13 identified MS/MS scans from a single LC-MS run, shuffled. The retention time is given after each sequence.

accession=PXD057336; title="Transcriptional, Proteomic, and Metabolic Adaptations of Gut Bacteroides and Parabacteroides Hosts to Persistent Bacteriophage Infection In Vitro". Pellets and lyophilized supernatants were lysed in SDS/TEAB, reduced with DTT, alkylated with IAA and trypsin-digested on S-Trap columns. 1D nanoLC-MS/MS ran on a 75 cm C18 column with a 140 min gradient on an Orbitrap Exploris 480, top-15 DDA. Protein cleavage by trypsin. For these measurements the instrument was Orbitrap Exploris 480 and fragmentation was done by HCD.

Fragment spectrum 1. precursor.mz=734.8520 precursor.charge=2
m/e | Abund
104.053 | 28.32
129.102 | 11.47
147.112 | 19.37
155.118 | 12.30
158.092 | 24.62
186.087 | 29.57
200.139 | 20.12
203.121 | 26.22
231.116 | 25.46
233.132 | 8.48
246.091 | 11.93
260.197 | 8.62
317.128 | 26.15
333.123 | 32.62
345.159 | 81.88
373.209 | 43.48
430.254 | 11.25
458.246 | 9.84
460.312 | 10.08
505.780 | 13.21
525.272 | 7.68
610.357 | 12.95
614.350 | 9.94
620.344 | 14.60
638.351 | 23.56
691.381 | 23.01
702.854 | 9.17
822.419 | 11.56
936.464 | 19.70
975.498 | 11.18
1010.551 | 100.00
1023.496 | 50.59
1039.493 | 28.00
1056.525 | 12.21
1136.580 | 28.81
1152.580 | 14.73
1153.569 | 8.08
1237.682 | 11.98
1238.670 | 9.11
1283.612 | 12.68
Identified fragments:
  104.053 Imm-M
  129.102 y1-H2O+
  147.112 y1+
  158.092 a2+
  186.087 b2+
  260.197 y2+
  317.128 internal NMA
  333.123 b3+
  460.312 y4+
  620.344 y5+
  691.381 y6+
  702.854 p-CH4SO++
  822.419 y7+
  936.464 y8+
  1023.496 y9+
  1136.580 y10+
  1283.612 y11+
Proposed peptide: NAM[+15.9949]LSNMAC[+57.0215]SLIK
Est. probability: 99%
Competing matches: n/a
Probable co-eluting peptide: VMNLPEGIAGIPEK (2+, m/z 734.40): b2+ 231.116, b3+ 345.159, y3+ 373.209, b4+ 458.246, y6+ 614.350, y10+ 1010.551, y12+ 1237.682
RT: 80.2 min

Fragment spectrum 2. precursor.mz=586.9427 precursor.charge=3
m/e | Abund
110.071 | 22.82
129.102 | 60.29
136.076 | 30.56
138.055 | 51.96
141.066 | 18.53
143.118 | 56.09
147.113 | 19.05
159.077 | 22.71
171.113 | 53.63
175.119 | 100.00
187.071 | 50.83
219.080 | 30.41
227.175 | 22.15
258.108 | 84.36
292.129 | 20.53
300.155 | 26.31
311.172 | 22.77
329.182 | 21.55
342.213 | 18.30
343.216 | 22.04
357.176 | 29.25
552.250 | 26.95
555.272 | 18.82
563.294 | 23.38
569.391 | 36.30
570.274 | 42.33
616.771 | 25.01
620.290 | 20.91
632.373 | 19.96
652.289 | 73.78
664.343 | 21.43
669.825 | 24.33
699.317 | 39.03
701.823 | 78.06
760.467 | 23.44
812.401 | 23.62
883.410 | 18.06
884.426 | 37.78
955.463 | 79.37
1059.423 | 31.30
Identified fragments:
  110.071 Imm-H
  143.118 internal AV-CO
  159.077 a2+
  171.113 internal AV
  175.119 y1+
  187.071 b2+
  258.108 b3+
  300.155 internal VAE
  329.182 a4+
  357.176 b4+
  552.250 y10++
  570.274 y5+
  616.771 y11++
  620.290 y12-CH4SO++
  652.289 y12++
  669.825 y13-CH4SO++
  699.317 y6+
  701.823 y13++
  812.401 y7+
  883.410 b10-CH4SO+
Proposed peptide: ADAVVAEM[+15.9949]GSLEGSNHR
Est. probability: 99%
Competing matches: n/a
RT: 42.6 min

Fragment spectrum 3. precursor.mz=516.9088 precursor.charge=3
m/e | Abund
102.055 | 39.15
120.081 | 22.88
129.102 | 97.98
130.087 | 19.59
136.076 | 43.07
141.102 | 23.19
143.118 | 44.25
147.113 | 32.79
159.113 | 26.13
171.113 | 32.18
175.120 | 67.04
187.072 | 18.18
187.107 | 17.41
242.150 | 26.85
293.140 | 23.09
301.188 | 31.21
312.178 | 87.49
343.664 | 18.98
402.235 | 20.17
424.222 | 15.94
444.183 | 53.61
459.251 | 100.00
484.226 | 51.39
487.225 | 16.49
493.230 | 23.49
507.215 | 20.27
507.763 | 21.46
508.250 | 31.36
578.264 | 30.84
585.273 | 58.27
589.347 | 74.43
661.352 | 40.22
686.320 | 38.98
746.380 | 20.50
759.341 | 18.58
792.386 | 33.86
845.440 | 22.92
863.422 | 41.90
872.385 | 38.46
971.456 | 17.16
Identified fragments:
  102.055 Imm-E
  136.076 Imm-Y
  141.102 a2+
  175.120 y1+
  293.140 y5++
  312.178 y2+
  343.664 y6++
  484.226 y4+
  493.230 y13+++
  578.264 b5+
  585.273 y5+
  686.320 y6+
  872.385 y8+
  971.456 y9+
Proposed peptide: APM[+15.9949]YVVGETTGDHR
Est. probability: 99%
Competing matches: n/a
RT: 44.3 min

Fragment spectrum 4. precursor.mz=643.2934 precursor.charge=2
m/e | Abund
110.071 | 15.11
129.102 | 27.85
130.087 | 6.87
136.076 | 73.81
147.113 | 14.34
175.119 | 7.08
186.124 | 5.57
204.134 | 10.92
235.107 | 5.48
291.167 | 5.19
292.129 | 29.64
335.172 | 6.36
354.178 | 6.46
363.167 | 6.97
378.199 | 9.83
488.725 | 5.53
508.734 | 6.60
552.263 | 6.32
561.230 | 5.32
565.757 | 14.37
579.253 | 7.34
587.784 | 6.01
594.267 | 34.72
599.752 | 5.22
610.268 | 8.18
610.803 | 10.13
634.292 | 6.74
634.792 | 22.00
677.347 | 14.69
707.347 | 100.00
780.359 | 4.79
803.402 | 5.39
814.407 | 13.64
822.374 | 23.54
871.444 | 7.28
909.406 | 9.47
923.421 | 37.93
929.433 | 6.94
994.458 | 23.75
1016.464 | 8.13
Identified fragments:
  136.076 Imm-Y
  175.119 y1+
  235.107 internal YA
  292.129 b3+
  335.172 a4+
  354.178 y6++
  363.167 b4+
  488.725 y9-H2O++
  561.230 b6-H2O+
  634.292 p-H2O++
  707.347 y6+
  822.374 y7+
  923.421 y8+
  994.458 y9+
Proposed peptide: AGYATDPSYANR
Est. probability: 99%
Competing matches: n/a
RT: 41.2 min

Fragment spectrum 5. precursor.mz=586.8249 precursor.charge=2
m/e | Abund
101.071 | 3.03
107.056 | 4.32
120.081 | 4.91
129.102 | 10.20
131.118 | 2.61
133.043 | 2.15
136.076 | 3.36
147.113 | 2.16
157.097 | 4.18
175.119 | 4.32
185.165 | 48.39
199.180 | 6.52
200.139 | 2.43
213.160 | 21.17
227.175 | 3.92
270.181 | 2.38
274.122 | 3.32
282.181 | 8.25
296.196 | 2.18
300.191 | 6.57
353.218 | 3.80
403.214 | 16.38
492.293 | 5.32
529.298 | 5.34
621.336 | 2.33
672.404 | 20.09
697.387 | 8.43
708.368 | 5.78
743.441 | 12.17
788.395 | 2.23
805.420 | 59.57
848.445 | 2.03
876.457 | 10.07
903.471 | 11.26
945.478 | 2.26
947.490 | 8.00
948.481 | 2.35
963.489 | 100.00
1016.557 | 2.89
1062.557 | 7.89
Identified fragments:
  129.102 a2+
  133.043 Imm-C(cam)
  157.097 b2+
  175.119 y1+
  270.181 b3+
  672.404 y6+
  743.441 y7+
  903.471 y8+
  1016.557 y9+
Proposed peptide: GVLC[+57.0215]APITVSR
Est. probability: 99%
Competing matches: n/a
RT: 65.2 min

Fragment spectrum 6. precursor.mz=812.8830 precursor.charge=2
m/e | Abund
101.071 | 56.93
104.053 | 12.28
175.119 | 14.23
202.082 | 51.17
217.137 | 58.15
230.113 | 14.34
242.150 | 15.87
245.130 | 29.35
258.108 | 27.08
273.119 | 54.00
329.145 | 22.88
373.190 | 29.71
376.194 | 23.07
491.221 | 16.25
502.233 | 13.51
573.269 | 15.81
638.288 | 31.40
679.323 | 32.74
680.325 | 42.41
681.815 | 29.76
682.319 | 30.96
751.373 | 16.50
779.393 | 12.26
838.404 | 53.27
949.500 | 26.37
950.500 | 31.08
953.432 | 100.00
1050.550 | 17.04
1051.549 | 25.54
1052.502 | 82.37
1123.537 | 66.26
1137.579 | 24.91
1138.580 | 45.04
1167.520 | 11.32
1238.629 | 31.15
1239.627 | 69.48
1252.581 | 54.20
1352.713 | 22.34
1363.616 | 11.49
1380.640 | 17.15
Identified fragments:
  101.071 Imm-Q
  104.053 Imm-M
  175.119 y1+
  202.082 internal NS
  217.137 a2+
  230.113 internal QE-CO
  242.150 internal LQ
  245.130 b2+
  258.108 internal QE
  329.145 internal QEA
  373.190 b3+
  376.194 y3+
  491.221 y4+
  502.233 b4+
  573.269 b5+
  638.288 y5+
  681.815 y12-H2O++
  682.319 y12-H2O++ M+1
  751.373 y6+
  838.404 y7+
  953.432 y8+
  1052.502 y9+
  1123.537 y10+
  1252.581 y11+
  1363.616 b12+
  1380.640 y12+
Proposed peptide: MLQEAVDSLFDNSR
Est. probability: 99%
Competing matches: n/a
RT: 89.5 min

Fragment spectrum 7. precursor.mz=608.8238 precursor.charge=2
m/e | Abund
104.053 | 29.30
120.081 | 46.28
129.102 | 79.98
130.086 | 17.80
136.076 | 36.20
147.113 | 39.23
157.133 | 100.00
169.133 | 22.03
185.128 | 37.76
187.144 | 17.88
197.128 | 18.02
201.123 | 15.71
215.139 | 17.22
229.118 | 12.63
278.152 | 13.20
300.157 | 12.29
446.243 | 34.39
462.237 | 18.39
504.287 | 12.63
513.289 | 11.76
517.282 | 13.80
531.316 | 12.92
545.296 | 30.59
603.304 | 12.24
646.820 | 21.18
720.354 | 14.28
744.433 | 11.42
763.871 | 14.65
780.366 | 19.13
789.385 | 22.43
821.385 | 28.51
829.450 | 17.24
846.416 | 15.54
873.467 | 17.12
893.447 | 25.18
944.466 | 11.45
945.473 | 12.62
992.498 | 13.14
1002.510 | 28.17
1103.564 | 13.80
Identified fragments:
  129.102 y1-H2O+
  130.086 y1-NH3+
  147.113 y1+
  187.144 a2+
  197.128 b2-H2O+
  215.139 b2+
  300.157 internal VAE
  531.316 y5+
  873.467 y8+
  1002.510 y9+
  1103.564 y10+
Proposed peptide: LTEENVAEALK
Est. probability: 99%
Competing matches: n/a
RT: 58.9 min

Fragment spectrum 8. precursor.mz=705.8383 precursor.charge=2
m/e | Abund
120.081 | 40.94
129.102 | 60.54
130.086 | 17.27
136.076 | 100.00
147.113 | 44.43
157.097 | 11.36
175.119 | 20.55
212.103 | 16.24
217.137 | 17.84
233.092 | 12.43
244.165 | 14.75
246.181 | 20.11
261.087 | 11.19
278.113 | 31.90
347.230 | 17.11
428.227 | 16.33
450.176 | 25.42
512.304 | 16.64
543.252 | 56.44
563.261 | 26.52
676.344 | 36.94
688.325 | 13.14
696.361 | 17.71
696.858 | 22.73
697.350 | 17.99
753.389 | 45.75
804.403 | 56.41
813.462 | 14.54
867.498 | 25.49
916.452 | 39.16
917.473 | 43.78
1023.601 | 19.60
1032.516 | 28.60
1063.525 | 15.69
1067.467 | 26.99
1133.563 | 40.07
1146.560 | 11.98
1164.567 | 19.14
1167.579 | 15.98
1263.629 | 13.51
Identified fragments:
  136.076 Imm-Y
  175.119 y1+
  261.087 b2-NH3+
  278.113 b2+
  450.176 y3+
  563.261 y4+
  676.344 y5+
  804.403 y6+
  1032.516 y8+
  1133.563 y9+
Proposed peptide: YNTDIQLIC[+57.0215]DR
Est. probability: 99%
Competing matches: n/a
Probable co-eluting peptide: RGVDDPLYFTVK (2+, m/z 705.38): y1+ 147.113, y2+ 246.181, y3+ 347.230, b4+ 428.227, b5+ 543.252, b7+ 753.389, y7+ 867.498, b8+ 916.452, b9+ 1063.525, b10+ 1164.567, b11+ 1263.629
RT: 66.6 min

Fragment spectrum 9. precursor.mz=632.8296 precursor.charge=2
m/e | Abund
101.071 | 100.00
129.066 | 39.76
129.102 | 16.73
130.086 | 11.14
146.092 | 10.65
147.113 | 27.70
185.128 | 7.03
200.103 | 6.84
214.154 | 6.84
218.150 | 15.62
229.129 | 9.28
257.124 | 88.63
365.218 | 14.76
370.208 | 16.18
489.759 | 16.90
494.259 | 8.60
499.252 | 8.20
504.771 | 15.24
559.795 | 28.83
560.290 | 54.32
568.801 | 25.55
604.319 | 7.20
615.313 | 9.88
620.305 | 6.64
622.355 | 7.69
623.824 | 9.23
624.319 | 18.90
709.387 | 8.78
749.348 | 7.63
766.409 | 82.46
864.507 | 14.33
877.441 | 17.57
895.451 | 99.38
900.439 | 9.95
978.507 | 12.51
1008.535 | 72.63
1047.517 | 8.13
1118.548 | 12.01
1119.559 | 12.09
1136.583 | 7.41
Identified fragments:
  101.071 a2+
  129.066 b2+
  129.102 y1-H2O+
  130.086 y1-NH3+
  147.113 y1+
  200.103 internal AQ
  218.150 y2+
  229.129 a3+
  257.124 b3+
  365.218 y3+
  370.208 b4+
  494.259 y4+
  499.252 b5+
  504.771 y9++
  559.795 y10-H2O++
  560.290 y10-NH3++
  568.801 y10++
  604.319 y11++
  622.355 y5+
  623.824 p-H2O++
  624.319 p-NH3++
  709.387 y6+
  766.409 y7+
  877.441 y8-H2O+
  895.451 y8+
  900.439 b9+
  1008.535 y9+
  1047.517 b10+
  1118.548 b11+
  1119.559 y10-NH3+
  1136.583 y10+
Proposed peptide: GAQLEGSKEFAK
Est. probability: 99%
Competing matches: n/a
RT: 37.8 min

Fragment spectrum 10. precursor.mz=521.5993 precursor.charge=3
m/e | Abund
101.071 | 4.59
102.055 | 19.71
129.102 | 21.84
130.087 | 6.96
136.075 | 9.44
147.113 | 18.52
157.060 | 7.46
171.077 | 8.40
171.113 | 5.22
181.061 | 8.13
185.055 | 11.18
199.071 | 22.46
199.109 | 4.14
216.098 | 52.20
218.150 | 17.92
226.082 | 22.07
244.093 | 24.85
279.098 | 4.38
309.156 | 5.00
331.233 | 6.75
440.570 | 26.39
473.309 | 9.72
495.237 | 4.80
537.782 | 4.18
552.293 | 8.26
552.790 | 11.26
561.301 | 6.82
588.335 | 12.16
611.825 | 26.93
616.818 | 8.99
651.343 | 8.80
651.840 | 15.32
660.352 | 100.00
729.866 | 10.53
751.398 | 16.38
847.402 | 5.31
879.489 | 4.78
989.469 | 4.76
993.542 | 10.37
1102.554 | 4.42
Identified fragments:
  101.071 Imm-Q
  102.055 Imm-E
  129.102 y1-H2O+
  130.087 y1-NH3+
  136.075 Imm-Y
  147.113 y1+
  171.113 internal PT-CO
  199.109 internal PT
  216.098 a2+
  218.150 y2+
  226.082 b2-H2O+
  244.093 b2+
  279.098 internal YD
  331.233 y3+
  440.570 y12+++
  473.309 y5+
  552.293 y10-H2O++
  552.790 y10-NH3++
  561.301 y10++
  588.335 y6+
  611.825 y11++
  651.343 y12-H2O++
  651.840 y12-NH3++
  660.352 y12++
  751.398 y7+
  879.489 y8+
  993.542 y9+
Proposed peptide: NEPTQNKYDAALAK
Est. probability: 99%
Competing matches: n/a
RT: 39.2 min

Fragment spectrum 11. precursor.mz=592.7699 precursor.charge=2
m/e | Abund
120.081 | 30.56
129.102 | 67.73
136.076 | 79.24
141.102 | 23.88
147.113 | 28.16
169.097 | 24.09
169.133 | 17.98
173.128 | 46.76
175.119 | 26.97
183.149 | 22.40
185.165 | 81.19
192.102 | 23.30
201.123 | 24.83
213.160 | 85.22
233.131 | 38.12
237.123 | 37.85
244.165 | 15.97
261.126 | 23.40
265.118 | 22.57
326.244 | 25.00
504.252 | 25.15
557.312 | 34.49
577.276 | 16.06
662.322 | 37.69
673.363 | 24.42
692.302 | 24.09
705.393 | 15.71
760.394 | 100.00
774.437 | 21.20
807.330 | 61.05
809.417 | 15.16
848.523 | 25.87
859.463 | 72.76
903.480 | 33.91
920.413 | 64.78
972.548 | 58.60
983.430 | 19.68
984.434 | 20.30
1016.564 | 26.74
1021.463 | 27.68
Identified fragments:
  136.076 Imm-Y
  175.119 y1+
  237.123 a2+
  265.118 b2+
  577.276 y4+
  692.302 y5+
  807.330 y6+
  920.413 y7+
  1021.463 y8+
Proposed peptide: YTIDDC[+57.0215]IER
Est. probability: 90%
Competing matches: n/a
RT: 54.7 min

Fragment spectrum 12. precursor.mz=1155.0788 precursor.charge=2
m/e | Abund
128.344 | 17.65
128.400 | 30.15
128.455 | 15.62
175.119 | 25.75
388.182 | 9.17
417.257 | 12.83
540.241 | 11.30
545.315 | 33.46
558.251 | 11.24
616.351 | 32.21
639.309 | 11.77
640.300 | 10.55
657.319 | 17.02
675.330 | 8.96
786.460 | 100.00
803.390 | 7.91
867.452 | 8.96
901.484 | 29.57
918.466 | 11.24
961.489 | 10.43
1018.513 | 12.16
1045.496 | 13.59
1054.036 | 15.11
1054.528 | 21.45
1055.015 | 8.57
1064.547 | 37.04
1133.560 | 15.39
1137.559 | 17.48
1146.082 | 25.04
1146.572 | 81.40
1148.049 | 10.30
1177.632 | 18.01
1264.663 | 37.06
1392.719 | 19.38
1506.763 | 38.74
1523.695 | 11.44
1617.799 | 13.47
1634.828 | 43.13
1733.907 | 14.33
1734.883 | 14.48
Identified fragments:
  175.119 y1+
  388.182 b4+
  417.257 y3+
  545.315 y5+
  558.251 b6-H2O+
  616.351 y6+
  657.319 b7-H2O+
  675.330 b7+
  786.460 y8+
  803.390 b8+
  867.452 y16++
  901.484 y9+
  961.489 y18++
  1018.513 y19++
  1045.496 b10+
  1054.036 y20++
  1054.528 y20++ M+1
  1064.547 y10+
  1146.082 p-H2O++
  1146.572 p-NH3++
  1177.632 y11+
  1264.663 y12+
  1392.719 y13+
  1506.763 y14+
  1523.695 b14+
  1617.799 y15-NH3+
  1634.828 y15+
  1733.907 y16+
Proposed peptide: TTANSTVQNQSLYDGLAGANKR
Est. probability: 99%
Competing matches: n/a
RT: 52.5 min

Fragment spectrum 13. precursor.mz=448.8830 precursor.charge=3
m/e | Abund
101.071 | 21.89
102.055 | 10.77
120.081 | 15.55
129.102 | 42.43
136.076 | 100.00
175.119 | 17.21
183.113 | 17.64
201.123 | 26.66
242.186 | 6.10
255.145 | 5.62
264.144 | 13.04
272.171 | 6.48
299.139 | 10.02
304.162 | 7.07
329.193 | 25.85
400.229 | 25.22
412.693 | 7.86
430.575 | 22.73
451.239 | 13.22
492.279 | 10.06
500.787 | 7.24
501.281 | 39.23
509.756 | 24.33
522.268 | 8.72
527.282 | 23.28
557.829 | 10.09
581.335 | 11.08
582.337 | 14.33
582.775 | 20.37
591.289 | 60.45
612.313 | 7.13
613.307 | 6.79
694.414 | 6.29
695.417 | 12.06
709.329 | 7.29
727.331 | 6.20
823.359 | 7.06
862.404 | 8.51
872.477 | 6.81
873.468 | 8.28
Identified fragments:
  102.055 Imm-E
  120.081 Imm-F
  136.076 Imm-Y
  175.119 y1+
  299.139 a2+
  304.162 y2+
  509.756 y8++
  522.268 y4+
  582.775 y9-NH3++
  591.289 y9++
  709.329 b5+
  862.404 y7+
Proposed peptide: YYRPENAFER
Est. probability: 99%
Competing matches: n/a
RT: 45.5 min